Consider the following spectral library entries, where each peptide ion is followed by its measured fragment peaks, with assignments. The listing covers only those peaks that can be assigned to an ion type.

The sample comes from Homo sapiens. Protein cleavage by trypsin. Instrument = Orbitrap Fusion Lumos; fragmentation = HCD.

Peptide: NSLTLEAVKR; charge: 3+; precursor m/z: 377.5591
[
816.504 : 22 y7+
715.452 : 33 y6+
602.368 : 100 y5+
584.353 : 14 y5-H2O+
473.324 : 57 y4+
408.753 : 19 y7++
402.286 : 16 y3+
358.229 : 23 y6++
303.216 : 14 y2+
292.682 : 15 y5-H2O++
286.189 : 8 y2-NH3+
237.165 : 11 y4++
175.120 : 80 y1+
174.089 : 13 a2+
158.093 : 19 y1-NH3+
112.088 : 5 R-NH3 immonium
102.055 : 7 E immonium
]
Estimated confidence: 99%

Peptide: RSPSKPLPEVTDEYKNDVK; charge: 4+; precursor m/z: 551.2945
[
1339.646 : 7 y11+
1210.612 : 12 y10+
1111.530 : 25 y9+
1010.488 : 11 y8+
895.472 : 7 y7+
800.399 : 9 b14++
766.462 : 35 b7+
738.466 : 21 a7+
718.857 : 100 y12++
709.852 : 8 y12-H2O++
671.294 : 8 PEVTDE internal
670.324 : 7 y11++
654.358 : 25 b12++
653.000 : 28 b17+++
605.804 : 11 y10++
603.353 : 15 y5+
556.328 : 64 b5+
546.324 : 8 b10++
542.251 : 15 PEVTD internal
539.301 : 6 b5-NH3+
538.313 : 6 b5-H2O+
521.241 : 9 YKND internal
496.783 : 13 b9++
479.574 : 11 y12+++
475.256 : 15 y4+
432.260 : 48 b8++
428.228 : 23 b4+
400.232 : 8 a4+
383.739 : 19 b7++
374.732 : 7 b7-H2O++
327.194 : 27 b6++
326.175 : 11 PEV internal
318.187 : 8 b6-H2O++
269.660 : 9 b5-H2O++
246.184 : 61 y2+
228.171 : 10 y2-H2O+
147.114 : 37 y1+
136.077 : 27 Y immonium
130.086 : 14 y1-NH3+
129.104 : 65 y1-H2O+
]
Estimated confidence: 99%